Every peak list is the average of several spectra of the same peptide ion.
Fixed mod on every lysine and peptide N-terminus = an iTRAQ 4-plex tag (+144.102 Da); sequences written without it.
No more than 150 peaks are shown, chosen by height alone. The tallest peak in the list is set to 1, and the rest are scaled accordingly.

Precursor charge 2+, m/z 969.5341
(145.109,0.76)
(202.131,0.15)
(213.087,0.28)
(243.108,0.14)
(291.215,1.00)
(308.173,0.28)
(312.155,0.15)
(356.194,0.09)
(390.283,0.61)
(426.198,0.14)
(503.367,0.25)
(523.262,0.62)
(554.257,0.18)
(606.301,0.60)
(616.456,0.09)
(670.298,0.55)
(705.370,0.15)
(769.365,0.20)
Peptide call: YTGGM[+15.9949]VPDVNQIIVK 0.99
Modified residues: oxidation on M5 | Molecular formula: C81[13C]6H144N20[15N]2O25S | Explained intensity: 98% | Bond coverage: 8 of 14 | Taxon: Arabidopsis thaliana | Residues the ladder does not order: T2-G4, P7-Q11
Assignments: 145.109 [tag ion] | 213.087 [int PD] | 243.108 [int NQ] | 291.215 [y1] | 308.173 [b1] | 312.155 [int VPD] | 356.194 [int NQI] | 390.283 [y2] | 426.198 [int PDVN] | 503.367 [y3] | 523.262 [b4] | 554.257 [int PDVNQ] | 606.301 [b5-CH4SO] | 616.456 [y4] | 670.298 [b5] | 705.370 [b6-CH4SO] | 769.365 [b6]

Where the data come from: Sample source (organism): Arabidopsis thaliana. Dissociation method: HCD.